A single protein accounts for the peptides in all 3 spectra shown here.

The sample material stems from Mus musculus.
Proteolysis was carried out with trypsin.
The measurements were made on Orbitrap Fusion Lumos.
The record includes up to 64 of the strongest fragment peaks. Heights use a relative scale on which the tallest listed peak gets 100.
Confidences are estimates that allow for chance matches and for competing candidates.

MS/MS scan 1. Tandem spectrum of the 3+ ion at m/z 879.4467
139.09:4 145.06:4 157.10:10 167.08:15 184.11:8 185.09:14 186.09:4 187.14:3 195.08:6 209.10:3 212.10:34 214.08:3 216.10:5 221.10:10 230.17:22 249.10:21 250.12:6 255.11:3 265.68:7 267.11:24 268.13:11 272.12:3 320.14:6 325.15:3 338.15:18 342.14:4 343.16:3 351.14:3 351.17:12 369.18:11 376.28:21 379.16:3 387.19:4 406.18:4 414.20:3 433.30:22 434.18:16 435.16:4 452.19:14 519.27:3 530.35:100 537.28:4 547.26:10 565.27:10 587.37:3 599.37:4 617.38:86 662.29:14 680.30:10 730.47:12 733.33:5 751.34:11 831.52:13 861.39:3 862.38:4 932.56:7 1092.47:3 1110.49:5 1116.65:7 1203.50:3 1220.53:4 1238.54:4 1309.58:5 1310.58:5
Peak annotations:
  145.06 int. SG
  157.10 int. PS-28
  167.08 int. PS-18
  184.11 int. PN-28
  185.09 int. PS
  186.09 int. AN
  209.10 int. HA
  212.10 int. PN
  216.10 int. QS
  230.17 whole tag
  249.10 b2-18
  265.68 y3^2
  267.11 b2
  320.14 b3-18
  338.15 b3
  343.16 int. NID
  376.28 y1
  387.19 int. PSTT
  414.20 int. ANID
  433.30 y2
  434.18 b4-18
  435.16 b4-17
  452.19 b4
  530.35 y3
  537.28 a5
  547.26 b5-18
  565.27 b5
  599.37 y4-18
  617.38 y4
  662.29 b6-18
  680.30 b6
  730.47 y5
  733.33 b7-18
  751.34 b7
  831.52 y6
  861.39 b8-18
  932.56 y7
  1092.47 b11-18
  1110.49 b11
  1116.65 y9
  1220.53 b12-18
  1238.54 b12
  1309.58 b13
  1310.58 b13 M+1
Call: EHANIDAQSGSQAPNPSTTISPGK(+229.16)
ID confidence: 0.99

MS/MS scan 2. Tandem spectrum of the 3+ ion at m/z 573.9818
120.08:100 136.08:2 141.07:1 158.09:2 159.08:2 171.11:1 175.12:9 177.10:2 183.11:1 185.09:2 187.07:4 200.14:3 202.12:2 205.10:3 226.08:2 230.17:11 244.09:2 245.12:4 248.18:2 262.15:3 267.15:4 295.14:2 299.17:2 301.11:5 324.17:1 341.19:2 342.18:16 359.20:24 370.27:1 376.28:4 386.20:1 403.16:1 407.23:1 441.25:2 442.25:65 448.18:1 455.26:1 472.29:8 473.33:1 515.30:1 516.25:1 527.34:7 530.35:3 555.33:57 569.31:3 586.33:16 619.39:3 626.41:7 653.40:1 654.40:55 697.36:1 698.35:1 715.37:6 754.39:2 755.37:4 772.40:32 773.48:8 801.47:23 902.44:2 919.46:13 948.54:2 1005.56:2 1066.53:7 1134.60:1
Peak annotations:
  120.08 imm(F)
  158.09 y1-17
  159.08 int. GE-28
  175.12 y1
  177.10 int. FG-28
  185.09 int. PS
  187.07 int. GE
  205.10 int. FG
  226.08 int. EN-18
  230.17 whole tag
  244.09 int. EN
  245.12 y2-17
  262.15 y2
  267.15 int. FF-28
  295.14 int. FF
  301.11 int. GEN
  341.19 y3-18
  342.18 y3-17
  359.20 y3
  442.25 b2
  448.18 int. FGEN
  455.26 y4-17
  472.29 y4
  527.34 a3
  555.33 b3
  569.31 y5-17
  586.33 y5
  626.41 a4
  654.40 b4
  697.36 y12^2
  698.35 y6-17
  715.37 y6
  754.39 y7-18
  755.37 y7-17
  772.40 y7
  773.48 a5
  801.47 b5
  902.44 y8-17
  919.46 y8
  948.54 b6
  1005.56 b7
  1066.53 y9
  1134.60 b8
Call: (+229.16)-PDIVFFGENLPSR
ID confidence: 0.99

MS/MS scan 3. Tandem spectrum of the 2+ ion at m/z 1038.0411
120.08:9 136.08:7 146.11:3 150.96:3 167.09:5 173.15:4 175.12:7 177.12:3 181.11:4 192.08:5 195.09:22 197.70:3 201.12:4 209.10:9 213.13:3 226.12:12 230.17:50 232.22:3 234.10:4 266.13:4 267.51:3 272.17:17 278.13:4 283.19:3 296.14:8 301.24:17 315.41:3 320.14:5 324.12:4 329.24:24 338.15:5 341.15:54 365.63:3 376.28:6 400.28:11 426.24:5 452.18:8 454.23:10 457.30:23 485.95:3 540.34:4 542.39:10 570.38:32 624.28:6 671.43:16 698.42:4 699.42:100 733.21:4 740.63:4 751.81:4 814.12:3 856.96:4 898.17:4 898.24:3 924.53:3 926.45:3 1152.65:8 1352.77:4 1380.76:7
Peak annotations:
  120.08 imm(F)
  136.08 imm(Y)
  167.09 int. HG-28
  181.11 int. AH-28
  195.09 int. HG
  209.10 int. AH
  226.12 int. PQ
  230.17 whole tag
  266.13 int. AHG
  278.13 int. HGT-18
  296.14 int. HGT
  301.24 a1
  320.14 int. EAH-18
  329.24 b1
  338.15 int. EAH
  341.15 int. PQD
  400.28 b2
  454.23 int. PQDL
  457.30 b3
  542.39 a4
  570.38 b4
  624.28 y5
  671.43 a5
  699.42 b5
  924.53 b7
  1152.65 b9
  1352.77 a11
  1380.76 b11
Call: (+229.16)-VAGLEPQDLVEAHGTFY
ID confidence: 0.99

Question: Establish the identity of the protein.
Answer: NAD-dependent protein deacetylase sirtuin-2 (Sirt2, Q8VDQ8).

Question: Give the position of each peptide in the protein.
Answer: VAGLEPQDLVEAHGTFY (175-191), PDIVFFGENLPSR (230-242), EHANIDAQSGSQAPNPSTTISPGK (348-371).

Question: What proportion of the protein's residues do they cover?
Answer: Coverage = 54/389 residues = 14%.